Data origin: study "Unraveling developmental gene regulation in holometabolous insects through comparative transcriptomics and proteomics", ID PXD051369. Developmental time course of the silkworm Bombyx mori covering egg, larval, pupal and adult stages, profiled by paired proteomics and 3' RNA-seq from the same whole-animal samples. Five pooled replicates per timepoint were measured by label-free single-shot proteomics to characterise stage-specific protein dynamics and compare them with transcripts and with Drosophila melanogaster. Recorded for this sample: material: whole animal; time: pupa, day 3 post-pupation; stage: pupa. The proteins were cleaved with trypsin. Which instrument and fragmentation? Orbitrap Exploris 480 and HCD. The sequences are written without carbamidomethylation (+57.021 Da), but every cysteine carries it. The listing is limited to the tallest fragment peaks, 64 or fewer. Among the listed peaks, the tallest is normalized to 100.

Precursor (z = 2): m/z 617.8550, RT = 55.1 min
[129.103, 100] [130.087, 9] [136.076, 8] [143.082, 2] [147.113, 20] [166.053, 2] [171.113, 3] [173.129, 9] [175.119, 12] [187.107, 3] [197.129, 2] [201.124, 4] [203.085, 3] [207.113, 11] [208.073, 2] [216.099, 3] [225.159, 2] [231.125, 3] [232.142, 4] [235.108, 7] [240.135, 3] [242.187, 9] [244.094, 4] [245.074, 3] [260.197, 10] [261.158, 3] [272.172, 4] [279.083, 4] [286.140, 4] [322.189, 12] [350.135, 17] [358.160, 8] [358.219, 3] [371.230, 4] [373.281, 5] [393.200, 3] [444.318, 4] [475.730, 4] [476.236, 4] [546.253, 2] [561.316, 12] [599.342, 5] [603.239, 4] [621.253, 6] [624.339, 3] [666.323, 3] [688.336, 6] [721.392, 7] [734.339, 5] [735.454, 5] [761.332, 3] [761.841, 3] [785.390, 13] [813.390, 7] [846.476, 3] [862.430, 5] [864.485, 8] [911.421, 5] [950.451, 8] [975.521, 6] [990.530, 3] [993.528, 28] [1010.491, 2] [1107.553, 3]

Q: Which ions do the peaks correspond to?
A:
- y1 +K, 147.113
- y2 +I, 260.197
- y3 +L, 373.281
- y4 +A, 444.318
- y7 +EYQ, 864.485
- y8 +E, 993.528
- y9^2 +K, 561.316
- b2 +LK, 242.187
- b3 +E, 371.230
- b7, 862.430
- b8 +L, 975.521
- y1-H2O, 129.103
- y1-NH3, 130.087
- y7-H2O, 846.476
- b2-NH3, 225.159
- imm. Y, 136.076

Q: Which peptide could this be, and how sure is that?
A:
#1 LKEEYQALIK: 99%

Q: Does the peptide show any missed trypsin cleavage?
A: Uncut after K2; total 1.

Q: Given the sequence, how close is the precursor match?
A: The m/z calculates to 617.8557, so the error is -1.2 ppm.

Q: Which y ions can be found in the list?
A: y1, y2, y3, y4, y7, y8 and y9.